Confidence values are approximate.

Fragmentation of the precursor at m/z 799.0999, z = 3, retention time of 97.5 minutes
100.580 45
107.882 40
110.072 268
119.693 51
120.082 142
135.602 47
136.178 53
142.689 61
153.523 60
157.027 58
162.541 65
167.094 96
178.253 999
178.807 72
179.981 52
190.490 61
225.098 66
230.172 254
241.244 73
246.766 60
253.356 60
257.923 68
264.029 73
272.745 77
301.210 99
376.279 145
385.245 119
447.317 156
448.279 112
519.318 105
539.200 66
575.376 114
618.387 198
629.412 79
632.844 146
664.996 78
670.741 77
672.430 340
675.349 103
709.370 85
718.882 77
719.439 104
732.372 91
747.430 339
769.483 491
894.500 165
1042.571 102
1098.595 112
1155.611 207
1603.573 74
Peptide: [+229.1629]-AFAVEFFGGHGNYPPQAK[+229.1629] 0.99
Calculated monoisotopic mass: 2394.2526 Da; Mass error: +10.5 ppm; Protein: Formate dehydrogenase, gamma subunit (Dhaf_4269, B8FUK4); Position in protein: 106-123; Order not fixed by the main ion series: F7-G8, H10-G11
Matched peaks: 769.483 is y5+, 672.430 is y4+, 747.430 is b5+, 110.072 is H immonium, 230.172 is intact tag, 1155.611 is b9+, 618.387 is b4+, 894.500 is b6+, 447.317 is y2+, 376.279 is y1+, 120.082 is F immonium, 385.245 is y5++, 575.376 is y3+, 448.279 is b2+, 1098.595 is b8+, 519.318 is b3+, 719.439 is a5+, 675.349 is b11++, 301.210 is b1+, 732.372 is b12++

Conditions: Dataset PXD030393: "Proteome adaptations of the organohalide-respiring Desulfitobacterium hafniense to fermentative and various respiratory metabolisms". Sample organism: Desulfitobacterium hafniense DCB-2. Sample details: strain: DCB-2; material: cells; extract: OFF-Gel peptide fraction; fraction: 09. Enzyme: trypsin. Precursors were fragmented using HCD; instrument: Orbitrap Fusion Lumos.